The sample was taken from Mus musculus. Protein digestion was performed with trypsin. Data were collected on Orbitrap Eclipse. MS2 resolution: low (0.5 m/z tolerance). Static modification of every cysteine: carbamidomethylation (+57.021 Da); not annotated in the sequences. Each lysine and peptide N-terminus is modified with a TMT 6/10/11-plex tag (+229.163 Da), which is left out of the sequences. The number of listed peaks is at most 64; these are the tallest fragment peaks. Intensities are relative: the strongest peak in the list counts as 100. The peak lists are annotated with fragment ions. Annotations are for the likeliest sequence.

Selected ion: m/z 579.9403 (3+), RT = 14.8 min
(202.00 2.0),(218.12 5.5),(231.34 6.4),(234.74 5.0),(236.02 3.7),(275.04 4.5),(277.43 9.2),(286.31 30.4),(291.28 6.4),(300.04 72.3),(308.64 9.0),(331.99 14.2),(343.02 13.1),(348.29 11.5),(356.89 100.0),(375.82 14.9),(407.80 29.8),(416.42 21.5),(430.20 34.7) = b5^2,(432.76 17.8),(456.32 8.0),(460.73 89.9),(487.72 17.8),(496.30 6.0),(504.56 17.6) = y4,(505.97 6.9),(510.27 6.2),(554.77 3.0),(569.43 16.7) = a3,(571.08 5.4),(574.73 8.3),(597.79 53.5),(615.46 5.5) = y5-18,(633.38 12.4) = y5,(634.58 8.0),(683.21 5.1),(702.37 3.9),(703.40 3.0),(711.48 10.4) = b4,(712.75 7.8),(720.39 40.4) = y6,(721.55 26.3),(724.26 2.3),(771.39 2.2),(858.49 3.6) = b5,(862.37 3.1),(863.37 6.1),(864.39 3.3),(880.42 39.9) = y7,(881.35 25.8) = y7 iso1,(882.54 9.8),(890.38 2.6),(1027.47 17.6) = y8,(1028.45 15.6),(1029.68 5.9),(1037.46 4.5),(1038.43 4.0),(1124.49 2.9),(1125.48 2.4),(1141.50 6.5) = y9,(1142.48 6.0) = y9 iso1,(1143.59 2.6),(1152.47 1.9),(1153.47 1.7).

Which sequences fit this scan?
TEHNFCSEETVR
ID confidence: 99%
Other possibilities: nothing close